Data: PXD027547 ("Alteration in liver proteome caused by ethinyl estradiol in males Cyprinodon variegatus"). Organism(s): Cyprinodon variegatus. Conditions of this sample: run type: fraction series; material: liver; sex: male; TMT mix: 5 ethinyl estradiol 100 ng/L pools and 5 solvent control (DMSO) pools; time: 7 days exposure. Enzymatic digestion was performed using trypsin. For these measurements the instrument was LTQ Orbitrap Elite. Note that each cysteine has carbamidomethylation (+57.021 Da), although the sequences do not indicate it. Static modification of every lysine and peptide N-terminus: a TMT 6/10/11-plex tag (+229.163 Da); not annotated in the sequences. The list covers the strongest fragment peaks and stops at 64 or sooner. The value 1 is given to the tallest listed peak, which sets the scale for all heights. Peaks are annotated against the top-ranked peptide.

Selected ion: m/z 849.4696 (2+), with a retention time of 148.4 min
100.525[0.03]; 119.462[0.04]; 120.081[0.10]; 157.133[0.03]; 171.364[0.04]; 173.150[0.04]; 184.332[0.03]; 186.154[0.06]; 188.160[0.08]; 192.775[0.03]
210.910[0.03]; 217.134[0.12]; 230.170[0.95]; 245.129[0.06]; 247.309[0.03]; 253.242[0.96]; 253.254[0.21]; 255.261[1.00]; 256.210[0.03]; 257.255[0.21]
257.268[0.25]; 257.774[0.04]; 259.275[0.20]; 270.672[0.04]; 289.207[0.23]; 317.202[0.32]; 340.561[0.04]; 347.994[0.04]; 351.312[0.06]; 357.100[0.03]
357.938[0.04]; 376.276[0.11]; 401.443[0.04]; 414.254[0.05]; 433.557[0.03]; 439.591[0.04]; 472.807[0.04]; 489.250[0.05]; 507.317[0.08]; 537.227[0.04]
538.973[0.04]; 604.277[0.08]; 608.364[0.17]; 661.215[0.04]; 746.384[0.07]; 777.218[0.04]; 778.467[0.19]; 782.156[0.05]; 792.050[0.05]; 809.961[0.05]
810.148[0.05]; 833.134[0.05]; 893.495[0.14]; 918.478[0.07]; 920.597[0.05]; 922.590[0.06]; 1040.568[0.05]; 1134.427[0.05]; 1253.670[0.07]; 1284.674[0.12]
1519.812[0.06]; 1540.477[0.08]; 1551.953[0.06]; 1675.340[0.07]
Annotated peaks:
m/z 376.276: y1 +K
m/z 507.317: y2 +M
m/z 608.364: y3 +T
m/z 778.467: y5 +GL
m/z 893.495: y6 +D
m/z 1040.568: y7 +F
m/z 1284.674: y9 +PF
m/z 317.202: b1 +S
m/z 414.254: b2 +P
m/z 289.207: a1
m/z 489.250: int. PPFF
m/z 604.277: int. PPFFD
m/z 120.081: imm. F
m/z 230.170: intact tag
Possible peptides:
* SPPFFDGLTMK: near certain
Chemical formula: C74[13C]8H126N14[15N]2O20S; Precursor error: -1.0 ppm; Backbone bonds with an ion: 8 of 10; From protein: aconitate hydratase (A0A3Q2DEW0); Location: 612-622; Taxon: Cyprinodon variegatus; Observed mass: 1696.925 Da; Order not shown by the fragments: P3-F4, G7-L8